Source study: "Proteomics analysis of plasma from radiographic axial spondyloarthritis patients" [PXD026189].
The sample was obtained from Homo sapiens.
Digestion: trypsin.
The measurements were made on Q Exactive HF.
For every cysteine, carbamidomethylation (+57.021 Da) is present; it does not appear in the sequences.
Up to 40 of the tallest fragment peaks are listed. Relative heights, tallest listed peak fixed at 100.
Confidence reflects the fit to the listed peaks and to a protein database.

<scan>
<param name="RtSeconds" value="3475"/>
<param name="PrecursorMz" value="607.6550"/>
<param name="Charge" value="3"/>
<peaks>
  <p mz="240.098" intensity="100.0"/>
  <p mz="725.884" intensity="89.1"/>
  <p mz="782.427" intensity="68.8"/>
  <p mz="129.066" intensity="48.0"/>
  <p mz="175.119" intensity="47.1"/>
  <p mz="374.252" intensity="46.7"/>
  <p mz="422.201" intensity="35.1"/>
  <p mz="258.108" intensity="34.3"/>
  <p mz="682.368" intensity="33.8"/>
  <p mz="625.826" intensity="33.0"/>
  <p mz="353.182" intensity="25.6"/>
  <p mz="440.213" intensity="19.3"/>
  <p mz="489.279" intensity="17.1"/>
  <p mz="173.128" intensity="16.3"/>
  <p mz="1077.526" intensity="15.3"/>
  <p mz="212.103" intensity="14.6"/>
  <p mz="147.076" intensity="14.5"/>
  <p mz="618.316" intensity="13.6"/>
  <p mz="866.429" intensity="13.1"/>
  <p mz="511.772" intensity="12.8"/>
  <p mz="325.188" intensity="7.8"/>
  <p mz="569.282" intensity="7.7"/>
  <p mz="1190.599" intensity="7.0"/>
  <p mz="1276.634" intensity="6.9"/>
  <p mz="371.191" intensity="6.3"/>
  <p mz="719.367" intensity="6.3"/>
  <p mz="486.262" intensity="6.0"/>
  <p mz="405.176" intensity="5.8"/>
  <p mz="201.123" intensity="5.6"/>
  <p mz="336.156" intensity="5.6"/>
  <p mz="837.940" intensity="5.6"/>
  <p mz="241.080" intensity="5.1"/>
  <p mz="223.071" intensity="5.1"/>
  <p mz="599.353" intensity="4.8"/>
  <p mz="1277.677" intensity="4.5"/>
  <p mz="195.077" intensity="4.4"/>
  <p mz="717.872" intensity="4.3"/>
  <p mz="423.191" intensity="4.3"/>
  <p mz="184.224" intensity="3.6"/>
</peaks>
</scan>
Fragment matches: 175.119: y1 +R, 374.252: y3 +AK, 489.279: y4 +D, 618.316: y5 +E, 719.367: y6 +T, 866.429: y7 +F, 511.772: y8 2+ +R, 569.282: y9 2+ +D, 625.826: y10 2+ +L, 682.368: y11 2+ +L, 725.884: y12 2+ +S, 782.427: y13 2+ +L, 258.108: b2 +EQ, 371.191: b3 +L, 837.940: y14-NH3 2+, 240.098: b2-H2O, 241.080: b2-NH3, 353.182: b3-H2O, 440.213: b4-H2O, 173.128: internal LS-CO, 201.123: internal LS
Shortlist:
* EQLSLLDRFTEDAKR | 0.99
Mods: none | Explained intensity: 75% | Bond coverage: 12 of 14 | Source protein: Alpha-1-antichymotrypsin (SERPINA3, P01011) | Location: 145-159 | Order not shown by the fragments: E1-Q2, A13-K14